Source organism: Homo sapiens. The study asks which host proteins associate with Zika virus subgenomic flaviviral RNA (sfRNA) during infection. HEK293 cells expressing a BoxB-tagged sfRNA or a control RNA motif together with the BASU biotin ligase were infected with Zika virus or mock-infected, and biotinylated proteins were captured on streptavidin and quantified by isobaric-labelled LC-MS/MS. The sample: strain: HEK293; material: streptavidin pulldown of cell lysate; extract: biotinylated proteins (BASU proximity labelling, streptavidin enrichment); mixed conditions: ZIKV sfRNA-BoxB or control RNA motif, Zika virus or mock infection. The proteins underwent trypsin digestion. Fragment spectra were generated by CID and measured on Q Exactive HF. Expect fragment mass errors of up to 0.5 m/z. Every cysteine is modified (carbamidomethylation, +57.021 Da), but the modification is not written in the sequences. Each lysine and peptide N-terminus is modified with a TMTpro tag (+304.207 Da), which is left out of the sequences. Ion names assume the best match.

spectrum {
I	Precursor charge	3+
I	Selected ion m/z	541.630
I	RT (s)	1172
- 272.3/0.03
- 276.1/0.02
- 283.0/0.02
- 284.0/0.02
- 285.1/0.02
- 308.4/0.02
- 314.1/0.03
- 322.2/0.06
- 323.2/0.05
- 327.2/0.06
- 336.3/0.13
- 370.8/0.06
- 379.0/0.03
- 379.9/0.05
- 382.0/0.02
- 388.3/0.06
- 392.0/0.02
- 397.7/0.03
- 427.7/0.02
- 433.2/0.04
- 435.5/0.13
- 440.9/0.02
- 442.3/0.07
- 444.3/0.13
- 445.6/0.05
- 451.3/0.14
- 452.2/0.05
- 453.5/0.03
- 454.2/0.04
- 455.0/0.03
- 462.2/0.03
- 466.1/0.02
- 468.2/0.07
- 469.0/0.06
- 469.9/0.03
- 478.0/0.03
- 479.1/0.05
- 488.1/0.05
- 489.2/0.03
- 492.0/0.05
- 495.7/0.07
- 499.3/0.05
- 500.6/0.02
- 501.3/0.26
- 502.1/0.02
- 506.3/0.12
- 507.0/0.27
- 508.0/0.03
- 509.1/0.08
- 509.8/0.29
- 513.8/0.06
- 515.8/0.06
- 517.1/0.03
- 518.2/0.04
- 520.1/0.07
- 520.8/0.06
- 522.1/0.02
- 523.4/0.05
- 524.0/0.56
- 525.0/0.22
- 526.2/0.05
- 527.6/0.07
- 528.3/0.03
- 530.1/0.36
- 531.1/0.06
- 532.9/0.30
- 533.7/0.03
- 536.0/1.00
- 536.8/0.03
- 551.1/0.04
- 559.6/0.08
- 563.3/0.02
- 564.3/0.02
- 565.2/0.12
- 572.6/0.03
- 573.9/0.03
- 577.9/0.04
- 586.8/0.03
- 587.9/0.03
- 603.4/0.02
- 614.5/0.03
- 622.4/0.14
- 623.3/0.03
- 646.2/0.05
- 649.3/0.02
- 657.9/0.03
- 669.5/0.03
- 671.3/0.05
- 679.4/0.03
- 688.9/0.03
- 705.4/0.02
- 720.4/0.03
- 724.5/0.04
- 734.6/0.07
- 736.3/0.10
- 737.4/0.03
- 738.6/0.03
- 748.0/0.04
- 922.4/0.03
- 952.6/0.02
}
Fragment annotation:
p-H2O^3: 536.0
b7^2: 530.1
b6^2: 501.3
y1: 451.3
y3: 622.4
b3^2: 336.3
b5-H2O^2: 435.5
b5^2: 444.3
y2: 565.2
y4: 736.3
b1: 442.3
y1+i: 452.2
b3: 671.3
y4+i: 737.4
y3+i: 623.3
y6: 952.6
Candidate: HTQSENGNK (prob. 0.99)
Theoretical neutral mass: 1621.8669 Da
Bonds covered: 6 of 8
Source protein: PMS1 protein homolog 1 (PMS1, P54277)
Organism: Homo sapiens
Neutral mass: 1621.868 Da